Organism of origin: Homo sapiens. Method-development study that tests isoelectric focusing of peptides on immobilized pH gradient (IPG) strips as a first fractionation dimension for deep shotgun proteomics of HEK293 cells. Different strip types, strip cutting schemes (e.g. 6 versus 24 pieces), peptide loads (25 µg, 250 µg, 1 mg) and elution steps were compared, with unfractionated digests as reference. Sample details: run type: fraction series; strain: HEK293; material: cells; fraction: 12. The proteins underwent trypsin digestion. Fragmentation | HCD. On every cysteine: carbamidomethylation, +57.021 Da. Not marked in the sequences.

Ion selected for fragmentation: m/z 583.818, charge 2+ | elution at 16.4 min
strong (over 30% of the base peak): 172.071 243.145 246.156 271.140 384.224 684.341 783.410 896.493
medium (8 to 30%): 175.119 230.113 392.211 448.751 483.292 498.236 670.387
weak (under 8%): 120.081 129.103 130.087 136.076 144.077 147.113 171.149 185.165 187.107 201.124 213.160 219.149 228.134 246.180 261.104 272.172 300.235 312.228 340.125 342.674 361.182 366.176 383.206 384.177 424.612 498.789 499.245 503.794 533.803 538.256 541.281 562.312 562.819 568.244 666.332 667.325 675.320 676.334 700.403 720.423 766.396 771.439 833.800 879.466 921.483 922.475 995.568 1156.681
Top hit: [Carbamyl]-GAVIVVSHDAR, 0.99
Formula: C49H83N17O16
Monoisotopic mass: 1165.6204 Da
Neutral mass: 1165.621 Da
Peak assignments:
a(2): 144.077
b(2): 172.071
y(1): 175.119
int. VI-CO: 185.165
int. VS: 187.107
int. VI: 213.160
a(3): 243.145
y(2): 246.156
b(3): 271.140
int. VIV: 312.228
int. SHD: 340.125
y(6)++: 342.674
y(3): 361.182
y(7)-H2O++: 383.206
b(4): 384.224
y(7)++: 392.211
y(8)++: 448.751
b(5): 483.292
y(10)++: 533.803
y(5)-NH3: 568.244
y(6)-H2O: 666.332
y(6): 684.341
y(7): 783.410
y(8)-NH3: 879.466
y(8): 896.493
b(9): 921.483
y(9): 995.568